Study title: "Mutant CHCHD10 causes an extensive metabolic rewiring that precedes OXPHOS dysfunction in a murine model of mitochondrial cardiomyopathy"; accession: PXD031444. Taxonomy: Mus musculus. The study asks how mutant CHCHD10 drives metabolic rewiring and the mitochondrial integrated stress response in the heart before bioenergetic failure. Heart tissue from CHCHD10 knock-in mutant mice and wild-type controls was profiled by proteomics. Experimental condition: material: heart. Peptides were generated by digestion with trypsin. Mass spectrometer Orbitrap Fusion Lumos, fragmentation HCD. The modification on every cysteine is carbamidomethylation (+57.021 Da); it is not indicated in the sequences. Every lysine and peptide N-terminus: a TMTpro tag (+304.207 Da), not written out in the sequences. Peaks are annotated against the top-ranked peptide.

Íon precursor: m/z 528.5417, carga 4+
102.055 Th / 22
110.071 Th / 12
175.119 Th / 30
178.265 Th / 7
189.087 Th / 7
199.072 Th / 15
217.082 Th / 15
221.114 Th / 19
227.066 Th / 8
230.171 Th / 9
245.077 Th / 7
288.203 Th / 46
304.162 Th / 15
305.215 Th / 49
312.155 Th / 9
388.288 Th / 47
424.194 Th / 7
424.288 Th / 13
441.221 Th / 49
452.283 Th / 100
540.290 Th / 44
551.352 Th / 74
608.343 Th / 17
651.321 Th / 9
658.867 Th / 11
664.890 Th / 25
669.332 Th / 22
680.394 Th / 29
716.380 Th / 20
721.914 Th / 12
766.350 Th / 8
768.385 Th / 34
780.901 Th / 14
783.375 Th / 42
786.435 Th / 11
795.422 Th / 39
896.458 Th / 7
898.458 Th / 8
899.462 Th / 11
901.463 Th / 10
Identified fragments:
- 175.12: y1
- 304.16: y2
- 441.22: y3
- 221.11: y3(2+)
- 540.29: y4
- 669.33: y5
- 783.38: y6
- 608.34: y7(2+)
- 658.87: y8(2+)
- 716.38: y9(2+)
- 780.90: y10(2+)
- 452.28: b1
- 551.35: b2
- 680.39: b3
- 795.42: b4
- 664.89: b6(2+)
- 721.91: b7(2+)
- 786.44: b8(2+)
- 424.19: y3-17
- 651.32: y5-18
- 766.35: y6-17
- 424.29: a1
- 189.09: internal DT-28
- 199.07: internal DT-18
- 217.08: internal DT
- 227.07: internal ED-18
- 245.08: internal ED
- 102.06: imm E
- 110.07: imm H
- 305.22: cleaved tag
Ranked matches: {"FVEDTKNEVHER": "99%"}
Mods: only the fixed ones | Calculated mass: 2110.1304 Da | Precursor error: +3.4 ppm | Explained intensity: 80% | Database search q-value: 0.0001 | Taxon: Mus musculus | Neutral mass: 2110.138 Da | Order taken from the database: none